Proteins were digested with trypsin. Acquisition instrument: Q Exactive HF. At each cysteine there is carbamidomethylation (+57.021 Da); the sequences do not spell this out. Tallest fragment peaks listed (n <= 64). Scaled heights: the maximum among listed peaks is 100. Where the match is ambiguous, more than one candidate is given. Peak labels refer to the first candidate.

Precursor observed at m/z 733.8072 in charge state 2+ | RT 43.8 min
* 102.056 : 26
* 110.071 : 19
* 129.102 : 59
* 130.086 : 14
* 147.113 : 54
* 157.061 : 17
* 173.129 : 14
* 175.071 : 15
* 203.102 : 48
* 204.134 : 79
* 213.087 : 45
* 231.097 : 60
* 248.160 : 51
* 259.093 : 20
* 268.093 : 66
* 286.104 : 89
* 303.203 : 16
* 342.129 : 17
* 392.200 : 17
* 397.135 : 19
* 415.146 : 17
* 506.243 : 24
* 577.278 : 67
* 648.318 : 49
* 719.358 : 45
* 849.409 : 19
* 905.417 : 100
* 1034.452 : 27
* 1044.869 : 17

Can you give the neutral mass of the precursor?
It is 1465.600 Da, since (m/z − 1.00728) × 2 gives that value.

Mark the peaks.
imm. E = 102.056 | y1-H2O = 129.102 | y1-NH3 = 130.086 | y1 = 147.113 | a2 = 175.071 | int TE-CO = 203.102 | int TE-H2O = 213.087 | int TE = 231.097 | y2 = 248.160 | int EE = 259.093 | b3-H2O = 286.104 | b4-H2O = 415.146 | y4 = 506.243 | y5 = 577.278 | y6 = 648.318 | y7 = 719.358 | y9 = 905.417 | y10 = 1034.452

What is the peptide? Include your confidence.
DSTEEGEAAAEETK
Conf.: 0.99